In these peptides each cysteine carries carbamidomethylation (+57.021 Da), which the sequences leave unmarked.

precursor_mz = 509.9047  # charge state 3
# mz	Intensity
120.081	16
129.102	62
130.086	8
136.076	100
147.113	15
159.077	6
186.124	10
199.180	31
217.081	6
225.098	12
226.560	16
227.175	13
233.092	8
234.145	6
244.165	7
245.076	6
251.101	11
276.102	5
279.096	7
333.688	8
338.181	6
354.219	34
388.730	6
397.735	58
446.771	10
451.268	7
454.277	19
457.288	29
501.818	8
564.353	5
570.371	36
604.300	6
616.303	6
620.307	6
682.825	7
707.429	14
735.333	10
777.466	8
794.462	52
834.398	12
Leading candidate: YDETGKVDMDNLK
P(correct): 0.99
Not ruled out: none
Modified residues: none
Monoisotopic mass: 1526.6923 Da
Precursor error: -0.0 ppm
Backbone bonds with an ion: 6 of 12
Fragment ions:
- Y immonium, 136.076
- y1-H2O, 129.102
- y1, 147.113
- y7, 834.398
- a2, 251.101
- y6, 735.333
- y1-NH3, 130.086
- b2, 279.096
- y12^2+, 682.825
- y5, 620.307
- y11-H2O^2+, 616.303

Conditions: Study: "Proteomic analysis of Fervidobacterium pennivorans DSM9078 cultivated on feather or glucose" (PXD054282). The origin of the sample is Fervidobacterium pennivorans DSM 9078. The sample: strain: DSM 9078; genome: CP003260. Peptides were produced with trypsin as the protease. Tandem mass spectra were obtained on Orbitrap Exploris 480.